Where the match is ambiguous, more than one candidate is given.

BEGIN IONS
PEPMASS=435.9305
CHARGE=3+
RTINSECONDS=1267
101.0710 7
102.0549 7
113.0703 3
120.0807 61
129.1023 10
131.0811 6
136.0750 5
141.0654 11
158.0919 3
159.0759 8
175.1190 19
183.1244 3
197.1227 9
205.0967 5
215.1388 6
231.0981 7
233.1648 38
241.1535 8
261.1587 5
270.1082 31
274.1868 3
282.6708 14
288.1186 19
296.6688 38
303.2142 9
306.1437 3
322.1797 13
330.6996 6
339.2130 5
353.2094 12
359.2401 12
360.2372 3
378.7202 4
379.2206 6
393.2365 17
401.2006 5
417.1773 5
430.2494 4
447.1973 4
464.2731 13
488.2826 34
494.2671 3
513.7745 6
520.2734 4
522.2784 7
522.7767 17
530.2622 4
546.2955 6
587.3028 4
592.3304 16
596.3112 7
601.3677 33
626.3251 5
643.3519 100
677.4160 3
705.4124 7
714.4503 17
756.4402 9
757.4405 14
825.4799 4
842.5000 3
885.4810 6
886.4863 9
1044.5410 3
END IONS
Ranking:
1) RVHAQLLEALR [0.99]
PTMs: none
Monoisotopic mass: 1304.7677 Da
Precursor error: +1.5 ppm
Cleavages seen: 7 of 10
Taxon: Akkermansia muciniphila
Measured neutral mass: 1304.770 Da
Labelled peaks: 101.0710 Imm-Q | 102.0549 Imm-E | 120.0807 b2-NH3^2 | 158.0919 y1-NH3 | 175.1190 y1 | 197.1227 b3^2 | 296.6688 b5^2 | 353.2094 b6^2 | 359.2401 y3 | 393.2365 b3 | 430.2494 precursor-NH3^3 | 464.2731 b4 | 488.2826 y4 | 592.3304 b5 | 601.3677 y5 | 677.4160 a6 | 705.4124 b6 | 714.4503 y6 | 825.4799 y7-NH3
Looks chimeric with: LFGTEIPNEKR/3 at m/z 435.24, with 261.1587 b2 | 303.2142 y2 | 546.2955 y4 | 643.3519 y5 | 756.4402 y6 | 885.4810 y7

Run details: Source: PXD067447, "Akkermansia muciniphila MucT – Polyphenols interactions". The origin of the sample is Akkermansia muciniphila ATCC BAA-835. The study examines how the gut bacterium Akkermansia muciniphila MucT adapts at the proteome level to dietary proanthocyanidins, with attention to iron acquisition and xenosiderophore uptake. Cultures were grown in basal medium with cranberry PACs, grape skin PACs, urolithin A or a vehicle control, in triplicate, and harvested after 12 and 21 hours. Recorded for this sample: strain: MucT (ATCC BAA-835); material: cells; medium: basal medium; treatment: vehicle control; time: 21 h. Proteins were digested with trypsin. Setup: Orbitrap Exploris 480, HCD.